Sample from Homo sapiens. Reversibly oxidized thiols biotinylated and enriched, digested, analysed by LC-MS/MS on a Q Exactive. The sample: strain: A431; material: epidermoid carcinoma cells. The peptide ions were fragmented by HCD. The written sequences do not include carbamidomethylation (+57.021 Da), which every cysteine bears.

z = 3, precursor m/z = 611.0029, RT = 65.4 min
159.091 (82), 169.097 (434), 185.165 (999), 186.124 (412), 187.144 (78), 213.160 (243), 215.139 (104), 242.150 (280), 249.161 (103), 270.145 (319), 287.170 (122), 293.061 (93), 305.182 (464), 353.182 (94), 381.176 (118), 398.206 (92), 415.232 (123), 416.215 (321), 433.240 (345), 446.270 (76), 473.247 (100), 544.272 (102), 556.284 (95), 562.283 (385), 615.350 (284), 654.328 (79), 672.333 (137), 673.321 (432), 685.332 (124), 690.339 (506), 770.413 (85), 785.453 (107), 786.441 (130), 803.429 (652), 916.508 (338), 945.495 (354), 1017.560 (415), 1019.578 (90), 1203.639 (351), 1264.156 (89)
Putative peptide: (+43.01)-LLETKWTLLQEQKSA (prob. 95%)
Formula: C82H135N21O26 | Calculated monoisotopic mass: 1829.9887 Da | Bond coverage: 8 of 14 | Protein: Keratin, type II cytoskeletal 7 (KRT7, P08729) | Residues: 118-132
Identified fragments:
305.18,y3
433.24,y4
562.28,y5
690.34,y6
803.43,y7
916.51,y8
1017.56,y9
1203.64,y10
287.17,y3-H2O
415.23,y4-H2O
416.22,y4-NH3
544.27,y5-H2O
672.33,y6-H2O
673.32,y6-NH3
187.14,int TL-CO
215.14,int TL
242.15,int LQ
159.09,immonium W